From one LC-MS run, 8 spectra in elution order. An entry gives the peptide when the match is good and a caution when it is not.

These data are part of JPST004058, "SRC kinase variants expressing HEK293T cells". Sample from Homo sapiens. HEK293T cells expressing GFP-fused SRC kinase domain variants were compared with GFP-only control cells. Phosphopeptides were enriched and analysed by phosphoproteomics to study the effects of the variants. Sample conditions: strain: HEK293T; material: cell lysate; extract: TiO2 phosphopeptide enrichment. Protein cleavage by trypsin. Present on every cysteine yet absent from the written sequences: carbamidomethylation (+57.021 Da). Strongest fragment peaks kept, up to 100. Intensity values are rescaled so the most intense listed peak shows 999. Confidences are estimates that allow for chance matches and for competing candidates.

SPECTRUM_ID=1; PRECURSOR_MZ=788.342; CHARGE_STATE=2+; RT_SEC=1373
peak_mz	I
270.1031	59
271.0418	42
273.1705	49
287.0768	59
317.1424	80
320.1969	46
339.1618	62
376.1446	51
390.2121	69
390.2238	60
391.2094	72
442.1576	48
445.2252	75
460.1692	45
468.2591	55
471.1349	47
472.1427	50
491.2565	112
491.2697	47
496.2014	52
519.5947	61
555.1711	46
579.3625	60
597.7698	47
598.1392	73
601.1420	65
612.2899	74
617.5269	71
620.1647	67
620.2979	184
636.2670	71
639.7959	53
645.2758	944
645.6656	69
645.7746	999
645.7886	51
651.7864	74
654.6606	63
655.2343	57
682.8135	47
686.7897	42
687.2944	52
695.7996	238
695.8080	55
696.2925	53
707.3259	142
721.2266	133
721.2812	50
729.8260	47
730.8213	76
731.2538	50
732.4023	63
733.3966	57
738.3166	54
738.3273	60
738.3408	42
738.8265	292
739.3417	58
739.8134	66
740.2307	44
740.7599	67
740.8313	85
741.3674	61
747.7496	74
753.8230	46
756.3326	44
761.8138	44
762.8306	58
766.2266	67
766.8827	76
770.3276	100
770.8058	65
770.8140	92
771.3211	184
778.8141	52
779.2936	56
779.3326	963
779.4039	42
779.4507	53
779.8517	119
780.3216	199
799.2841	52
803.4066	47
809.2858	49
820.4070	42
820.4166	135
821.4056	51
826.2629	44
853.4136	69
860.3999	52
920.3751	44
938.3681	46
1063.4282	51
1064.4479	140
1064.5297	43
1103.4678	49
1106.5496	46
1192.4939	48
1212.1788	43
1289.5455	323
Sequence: QGTPEY[Phospho]SLETSAGR
Estimated confidence: 99%
Assignments: 270.1031 (b3-NH3), 390.2121 (y4), 491.2565 (y5), 496.2014 (b5-NH3), 620.2979 (y6), 636.2670 (y11-H2O++), 645.2758 (y11++), 645.7746 (y11++ iso1), 686.7897 (y12-H2O++), 687.2944 (y12-NH3++), 695.7996 (y12++), 733.3966 (y7), 739.3417 (parent-H3PO4++), 779.3326 (parent-H2O++), 820.4166 (y8), 826.2629 (b7-NH3), 938.3681 (b8-H2O), 1063.4282 (y9), 1192.4939 (y10), 1289.5455 (y11)

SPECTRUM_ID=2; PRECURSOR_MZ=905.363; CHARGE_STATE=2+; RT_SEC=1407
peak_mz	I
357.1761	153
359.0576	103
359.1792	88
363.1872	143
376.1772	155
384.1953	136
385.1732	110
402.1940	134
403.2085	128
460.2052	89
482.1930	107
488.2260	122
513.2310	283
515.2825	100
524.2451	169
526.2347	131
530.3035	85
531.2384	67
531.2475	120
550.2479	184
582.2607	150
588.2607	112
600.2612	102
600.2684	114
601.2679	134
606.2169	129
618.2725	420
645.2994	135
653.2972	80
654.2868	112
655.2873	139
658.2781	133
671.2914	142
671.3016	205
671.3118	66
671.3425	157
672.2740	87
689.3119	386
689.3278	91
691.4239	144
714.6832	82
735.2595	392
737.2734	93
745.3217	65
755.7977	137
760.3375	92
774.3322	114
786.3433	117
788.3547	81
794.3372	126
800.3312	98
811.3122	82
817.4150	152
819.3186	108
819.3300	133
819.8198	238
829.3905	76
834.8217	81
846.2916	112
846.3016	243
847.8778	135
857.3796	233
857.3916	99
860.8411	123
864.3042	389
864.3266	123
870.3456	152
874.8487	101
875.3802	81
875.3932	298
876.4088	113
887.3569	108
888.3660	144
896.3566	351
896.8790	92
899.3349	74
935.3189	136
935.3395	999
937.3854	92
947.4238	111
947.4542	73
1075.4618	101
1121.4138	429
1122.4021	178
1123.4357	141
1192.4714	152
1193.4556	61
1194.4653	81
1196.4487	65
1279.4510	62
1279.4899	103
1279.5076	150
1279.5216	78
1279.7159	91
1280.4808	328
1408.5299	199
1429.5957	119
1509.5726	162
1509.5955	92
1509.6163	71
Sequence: ATQTESAWAEEY[Phospho]SEK
Estimated confidence: 99%
Assignments: 363.1872 (y3), 384.1953 (b4-H2O), 385.1732 (b4-NH3), 402.1940 (b4), 460.2052 (int. TQTE), 513.2310 (b5-H2O), 531.2384 (b5), 600.2612 (b6-H2O), 606.2169 (y4), 618.2725 (b6), 671.3016 (b7-H2O), 672.2740 (b7-NH3), 689.3119 (b7), 735.2595 (y5), 819.3186 (y13++), 846.2916 (y6-H2O), 857.3796 (b8-H2O), 860.8411 (y14-H2O++), 864.3042 (y6), 875.3932 (b8), 896.3566 (parent-H2O++), 935.3395 (y7), 1075.4618 (b10), 1121.4138 (y8), 1192.4714 (y9), 1279.4899 (y10), 1408.5299 (y11), 1509.5726 (y12)

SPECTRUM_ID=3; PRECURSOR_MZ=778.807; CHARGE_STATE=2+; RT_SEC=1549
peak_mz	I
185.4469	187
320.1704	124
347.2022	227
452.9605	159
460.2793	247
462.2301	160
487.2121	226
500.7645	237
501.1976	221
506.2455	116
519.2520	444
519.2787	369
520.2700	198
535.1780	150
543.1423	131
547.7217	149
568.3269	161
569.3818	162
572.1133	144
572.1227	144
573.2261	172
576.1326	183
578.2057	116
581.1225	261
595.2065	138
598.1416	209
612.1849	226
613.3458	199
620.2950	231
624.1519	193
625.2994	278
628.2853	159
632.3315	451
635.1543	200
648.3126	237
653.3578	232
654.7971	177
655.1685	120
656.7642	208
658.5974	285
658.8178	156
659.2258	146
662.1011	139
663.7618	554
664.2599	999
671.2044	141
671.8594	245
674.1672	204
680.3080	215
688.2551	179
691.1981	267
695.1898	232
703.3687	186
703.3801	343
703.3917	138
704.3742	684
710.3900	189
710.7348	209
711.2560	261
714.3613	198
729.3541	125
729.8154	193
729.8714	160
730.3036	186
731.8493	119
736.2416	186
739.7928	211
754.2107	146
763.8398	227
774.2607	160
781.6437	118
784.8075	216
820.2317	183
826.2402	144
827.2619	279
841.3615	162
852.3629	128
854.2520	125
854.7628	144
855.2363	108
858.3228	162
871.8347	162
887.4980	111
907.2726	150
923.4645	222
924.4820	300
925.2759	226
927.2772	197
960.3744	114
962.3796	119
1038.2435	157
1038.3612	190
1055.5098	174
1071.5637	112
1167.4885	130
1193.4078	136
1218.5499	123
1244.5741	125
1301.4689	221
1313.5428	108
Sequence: TECY[Phospho]GYALGDATR
Estimated confidence: 98%
Assignments: 347.2022 (y3), 462.2301 (y4), 519.2520 (y5), 632.3315 (y6), 663.7618 (y11++), 703.3687 (y7), 729.8154 (parent-H3PO4++), 826.2402 (a6), 854.2520 (b6), 907.2726 (b7-H2O), 923.4645 (y9), 925.2759 (b7), 1038.3612 (b8)

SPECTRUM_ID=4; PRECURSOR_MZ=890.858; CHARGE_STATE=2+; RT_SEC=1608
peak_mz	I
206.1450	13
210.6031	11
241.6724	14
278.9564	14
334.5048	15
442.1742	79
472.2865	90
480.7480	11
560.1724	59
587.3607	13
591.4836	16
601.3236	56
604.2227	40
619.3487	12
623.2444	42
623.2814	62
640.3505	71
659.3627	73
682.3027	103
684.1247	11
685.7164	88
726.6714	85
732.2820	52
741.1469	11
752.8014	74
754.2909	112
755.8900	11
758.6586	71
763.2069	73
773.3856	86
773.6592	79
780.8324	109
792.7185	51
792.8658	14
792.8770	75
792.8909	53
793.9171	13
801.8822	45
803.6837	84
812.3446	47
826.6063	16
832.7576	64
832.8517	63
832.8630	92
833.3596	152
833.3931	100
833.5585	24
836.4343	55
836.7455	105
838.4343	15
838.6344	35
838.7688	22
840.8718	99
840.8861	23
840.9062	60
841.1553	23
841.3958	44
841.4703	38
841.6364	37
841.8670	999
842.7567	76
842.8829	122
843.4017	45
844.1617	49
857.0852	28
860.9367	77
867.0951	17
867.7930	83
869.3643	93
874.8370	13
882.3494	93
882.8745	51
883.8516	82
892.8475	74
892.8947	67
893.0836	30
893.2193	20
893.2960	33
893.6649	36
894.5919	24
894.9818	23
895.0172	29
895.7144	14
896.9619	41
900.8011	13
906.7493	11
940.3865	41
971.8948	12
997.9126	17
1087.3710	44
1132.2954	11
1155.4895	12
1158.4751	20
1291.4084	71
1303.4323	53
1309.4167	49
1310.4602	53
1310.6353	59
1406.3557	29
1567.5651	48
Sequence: RGS[Phospho]LEMSS[Phospho]DGEPLSR
Estimated confidence: 75%
Not ruled out: RGS[Phospho]LEMS[Phospho]SDGEPLSR, 20%
Assignments, taking the likeliest candidate: 472.2865 (y4), 601.3236 (y5), 623.2444 (b5), 640.3505 (y6-H2O), 754.2909 (b6), 773.3856 (y7), 841.8670 (parent-H3PO4++), 882.3494 (parent-NH3++), 940.3865 (y8), 1291.4084 (b11-H2O), 1309.4167 (b11), 1567.5651 (y13)

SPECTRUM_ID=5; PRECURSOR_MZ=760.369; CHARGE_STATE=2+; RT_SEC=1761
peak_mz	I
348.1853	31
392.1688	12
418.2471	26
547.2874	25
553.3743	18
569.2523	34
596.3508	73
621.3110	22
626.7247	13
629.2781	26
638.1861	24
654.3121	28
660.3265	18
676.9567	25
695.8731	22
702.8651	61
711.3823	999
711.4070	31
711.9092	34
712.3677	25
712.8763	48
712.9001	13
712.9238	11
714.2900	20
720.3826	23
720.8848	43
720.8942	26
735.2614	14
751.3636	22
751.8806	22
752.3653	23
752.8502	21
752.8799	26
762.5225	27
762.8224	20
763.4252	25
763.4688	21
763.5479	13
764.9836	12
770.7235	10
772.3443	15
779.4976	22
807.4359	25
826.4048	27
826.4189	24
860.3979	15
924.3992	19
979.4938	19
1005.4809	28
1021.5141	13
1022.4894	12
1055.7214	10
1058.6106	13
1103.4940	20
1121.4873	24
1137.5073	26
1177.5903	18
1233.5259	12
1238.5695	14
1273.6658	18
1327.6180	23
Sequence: [Acetyl]-AVAVGRPS[Phospho]NEELR
Estimated confidence: 90%
Assignments: 569.2523 (y9++), 596.3508 (b6), 654.3121 (y11++), 660.3265 (y5), 711.3823 (parent-H3PO4++), 751.3636 (parent-H2O++), 826.4048 (y7-H3PO4), 860.3979 (b8), 924.3992 (y7), 1103.4940 (b10), 1137.5073 (y9), 1327.6180 (b12-H2O)

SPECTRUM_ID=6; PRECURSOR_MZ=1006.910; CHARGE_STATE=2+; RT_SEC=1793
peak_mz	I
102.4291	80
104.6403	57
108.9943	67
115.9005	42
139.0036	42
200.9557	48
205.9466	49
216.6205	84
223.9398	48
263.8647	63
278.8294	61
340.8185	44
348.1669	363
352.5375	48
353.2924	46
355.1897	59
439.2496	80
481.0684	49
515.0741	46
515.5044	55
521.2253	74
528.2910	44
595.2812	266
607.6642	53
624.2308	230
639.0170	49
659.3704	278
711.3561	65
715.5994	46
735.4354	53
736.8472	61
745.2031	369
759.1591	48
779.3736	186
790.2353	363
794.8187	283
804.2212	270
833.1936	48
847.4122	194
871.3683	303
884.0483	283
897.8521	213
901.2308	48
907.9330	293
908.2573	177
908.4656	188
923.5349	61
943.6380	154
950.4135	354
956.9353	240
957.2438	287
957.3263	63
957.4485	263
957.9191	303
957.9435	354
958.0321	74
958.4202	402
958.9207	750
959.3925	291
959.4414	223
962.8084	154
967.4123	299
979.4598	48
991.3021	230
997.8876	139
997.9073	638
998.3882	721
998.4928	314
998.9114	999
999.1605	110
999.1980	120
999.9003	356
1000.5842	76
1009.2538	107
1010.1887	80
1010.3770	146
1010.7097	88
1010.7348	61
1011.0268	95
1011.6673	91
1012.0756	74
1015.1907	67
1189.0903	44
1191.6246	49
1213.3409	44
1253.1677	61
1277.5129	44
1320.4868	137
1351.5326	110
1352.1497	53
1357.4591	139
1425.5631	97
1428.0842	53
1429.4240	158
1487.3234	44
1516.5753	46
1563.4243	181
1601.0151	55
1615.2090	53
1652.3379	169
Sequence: EFMDTTGERS[Phospho]PSPLT[Phospho]GK
Estimated confidence: 50%
Not ruled out: EFMDTTGERS[Phospho]PS[Phospho]PLTGK, 5%
Assignments, taking the likeliest candidate: 595.2812 (y5), 624.2308 (b5), 779.3736 (y7), 794.8187 (y14-NH3++), 957.9191 (parent-H3PO4++), 958.4202 (parent-H3PO4++ iso1), 958.9207 (parent-H3PO4++ iso2), 997.9073 (parent-H2O++), 998.3882 (parent-NH3++)

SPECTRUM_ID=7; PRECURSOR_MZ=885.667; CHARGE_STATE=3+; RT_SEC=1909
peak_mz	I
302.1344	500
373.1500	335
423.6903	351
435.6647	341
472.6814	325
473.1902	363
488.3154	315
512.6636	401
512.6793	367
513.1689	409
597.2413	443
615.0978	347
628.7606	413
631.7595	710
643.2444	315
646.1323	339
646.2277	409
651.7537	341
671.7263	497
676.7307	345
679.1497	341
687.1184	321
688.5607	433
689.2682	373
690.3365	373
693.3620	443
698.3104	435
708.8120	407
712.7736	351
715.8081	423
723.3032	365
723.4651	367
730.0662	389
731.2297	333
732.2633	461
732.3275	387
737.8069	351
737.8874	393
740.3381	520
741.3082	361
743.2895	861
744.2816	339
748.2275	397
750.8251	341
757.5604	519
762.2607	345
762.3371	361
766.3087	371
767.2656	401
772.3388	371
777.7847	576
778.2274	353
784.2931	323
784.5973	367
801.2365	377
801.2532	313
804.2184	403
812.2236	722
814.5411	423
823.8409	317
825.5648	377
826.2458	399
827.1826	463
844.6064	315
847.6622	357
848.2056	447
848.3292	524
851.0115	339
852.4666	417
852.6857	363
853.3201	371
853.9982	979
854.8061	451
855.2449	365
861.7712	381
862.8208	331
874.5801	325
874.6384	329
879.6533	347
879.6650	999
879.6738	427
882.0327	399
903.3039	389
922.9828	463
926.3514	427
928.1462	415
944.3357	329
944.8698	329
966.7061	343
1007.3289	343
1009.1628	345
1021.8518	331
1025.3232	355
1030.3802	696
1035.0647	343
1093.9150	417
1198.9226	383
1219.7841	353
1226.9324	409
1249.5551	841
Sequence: GFGDGYNGYGGGPGGGNFGGS[Phospho]PGY[Phospho]GGGR
Estimated confidence: 80%
Assignments: 512.6636 (y10++), 513.1689 (y10++ iso1), 646.2277 (y6), 671.7263 (y13++), 743.2895 (y7), 862.8208 (y19++), 879.6533 (parent-H2O+++), 926.3514 (y10-H3PO4), 944.3357 (y20++)

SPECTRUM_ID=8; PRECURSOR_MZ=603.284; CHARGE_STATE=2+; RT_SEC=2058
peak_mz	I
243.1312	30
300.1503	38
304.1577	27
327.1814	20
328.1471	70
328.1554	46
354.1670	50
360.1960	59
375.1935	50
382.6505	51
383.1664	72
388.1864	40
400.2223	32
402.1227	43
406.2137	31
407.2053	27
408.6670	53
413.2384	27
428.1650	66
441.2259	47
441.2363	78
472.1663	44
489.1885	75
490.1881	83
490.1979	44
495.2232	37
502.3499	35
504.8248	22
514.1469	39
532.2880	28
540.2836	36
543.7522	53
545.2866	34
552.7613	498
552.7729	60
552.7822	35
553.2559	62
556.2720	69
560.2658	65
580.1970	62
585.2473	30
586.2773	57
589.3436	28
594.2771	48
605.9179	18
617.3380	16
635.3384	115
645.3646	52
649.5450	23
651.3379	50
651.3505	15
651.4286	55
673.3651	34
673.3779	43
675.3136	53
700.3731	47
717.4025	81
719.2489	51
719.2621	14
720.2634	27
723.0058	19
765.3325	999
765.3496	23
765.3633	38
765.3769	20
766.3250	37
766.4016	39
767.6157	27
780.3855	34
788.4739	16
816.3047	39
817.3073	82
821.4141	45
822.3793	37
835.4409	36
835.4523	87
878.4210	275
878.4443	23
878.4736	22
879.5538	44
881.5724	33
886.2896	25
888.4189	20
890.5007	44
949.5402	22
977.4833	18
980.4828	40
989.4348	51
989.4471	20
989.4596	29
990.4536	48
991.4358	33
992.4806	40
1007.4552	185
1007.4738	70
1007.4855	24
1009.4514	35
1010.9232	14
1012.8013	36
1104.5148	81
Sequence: TPEIYLAY[Phospho]R
Estimated confidence: 99%
Assignments: 300.1503 (a3), 328.1471 (b3), 383.1664 (y5++), 413.2384 (a4), 441.2363 (b4), 472.1663 (y3-NH3), 489.1885 (y3), 495.2232 (y7-H2O++), 543.7522 (y8-H2O++), 552.7613 (y8++), 585.2473 (y4-NH3), 586.2773 (b5-H2O), 594.2771 (parent-H2O++), 765.3325 (y5), 878.4210 (y6), 989.4471 (y7-H2O), 1007.4552 (y7), 1104.5148 (y8)